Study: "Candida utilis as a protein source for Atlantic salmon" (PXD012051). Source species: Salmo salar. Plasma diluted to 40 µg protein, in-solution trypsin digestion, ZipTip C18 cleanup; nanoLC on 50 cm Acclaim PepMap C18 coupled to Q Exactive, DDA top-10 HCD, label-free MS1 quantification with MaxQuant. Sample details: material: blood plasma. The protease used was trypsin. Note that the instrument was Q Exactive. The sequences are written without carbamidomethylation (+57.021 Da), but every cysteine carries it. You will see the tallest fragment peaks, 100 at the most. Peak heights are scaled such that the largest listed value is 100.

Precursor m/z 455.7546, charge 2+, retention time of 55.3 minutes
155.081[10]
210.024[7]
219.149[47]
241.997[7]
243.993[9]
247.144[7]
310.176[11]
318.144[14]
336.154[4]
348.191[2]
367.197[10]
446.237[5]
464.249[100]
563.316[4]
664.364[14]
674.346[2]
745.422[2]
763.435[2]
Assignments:
310.176 → y2
367.197 → y3
464.249 → y4
563.316 → y5
664.364 → y6
763.435 → y7
247.144 → b2
348.191 → b3
446.237 → y4-H2O
745.422 → y7-H2O
219.149 → a2
155.081 → internal PG
318.144 → internal PGY
Possible peptides:
1) FVTVPGYK, 99%
PTMs: none
Calculated mass: 909.4960 Da
Precursor mass error: -1.5 ppm
Matched intensity: 88%
Bonds covered: 6 of 7
From protein: Apolipoprotein B-100 (apoba, A0A1S3SQ44)
Species: Salmo salar
Precursor neutral mass: 909.495 Da